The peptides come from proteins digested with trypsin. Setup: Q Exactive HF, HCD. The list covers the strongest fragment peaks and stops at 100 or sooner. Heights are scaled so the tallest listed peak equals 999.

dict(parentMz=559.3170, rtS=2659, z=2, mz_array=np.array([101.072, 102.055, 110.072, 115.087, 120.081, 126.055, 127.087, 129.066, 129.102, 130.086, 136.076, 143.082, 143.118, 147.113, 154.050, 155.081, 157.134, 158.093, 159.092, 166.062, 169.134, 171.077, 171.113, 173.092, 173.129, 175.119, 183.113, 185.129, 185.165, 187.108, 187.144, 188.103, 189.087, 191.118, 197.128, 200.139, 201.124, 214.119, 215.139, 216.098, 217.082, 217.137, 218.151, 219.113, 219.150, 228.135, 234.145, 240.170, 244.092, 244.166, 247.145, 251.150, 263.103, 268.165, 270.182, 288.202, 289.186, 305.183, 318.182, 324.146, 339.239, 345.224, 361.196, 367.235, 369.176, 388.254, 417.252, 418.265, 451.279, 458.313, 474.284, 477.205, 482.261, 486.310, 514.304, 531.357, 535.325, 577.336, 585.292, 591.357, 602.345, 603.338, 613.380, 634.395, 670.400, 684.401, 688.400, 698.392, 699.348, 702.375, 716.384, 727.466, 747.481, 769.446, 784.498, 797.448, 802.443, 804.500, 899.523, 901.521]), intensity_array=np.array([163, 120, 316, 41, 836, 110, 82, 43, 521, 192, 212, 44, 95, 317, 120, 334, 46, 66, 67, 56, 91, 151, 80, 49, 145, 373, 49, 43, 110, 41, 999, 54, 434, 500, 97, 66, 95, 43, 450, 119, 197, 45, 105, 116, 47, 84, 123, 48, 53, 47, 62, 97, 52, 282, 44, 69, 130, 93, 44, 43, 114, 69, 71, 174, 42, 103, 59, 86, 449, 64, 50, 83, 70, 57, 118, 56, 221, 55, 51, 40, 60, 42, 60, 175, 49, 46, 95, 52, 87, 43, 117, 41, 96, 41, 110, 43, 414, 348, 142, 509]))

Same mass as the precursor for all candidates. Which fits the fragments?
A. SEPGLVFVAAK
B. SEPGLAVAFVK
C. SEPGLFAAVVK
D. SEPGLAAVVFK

Candidate A. Matched b and y ions by option: 11 for A, 6 for B, 7 for C and 6 for D.

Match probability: 99%
Interpreted peaks:
- E immonium, 102.055
- F immonium, 120.081
- y1-H2O, 129.102
- y1-NH3, 130.086
- y1, 147.113
- a2, 189.087
- y2-H2O, 200.139
- y2-NH3, 201.124
- b2, 217.082
- y2, 218.151
- y5 2+, 268.165
- int. GLV, 270.182
- y3, 289.186
- int. FVA, 318.182
- int. PGLV, 367.235
- y4, 388.254
- int. GLVF, 417.252
- y9 2+, 451.279
- int. PGLVF, 514.304
- y5, 535.325
- y6, 634.395
- y7, 747.481
- y8, 804.500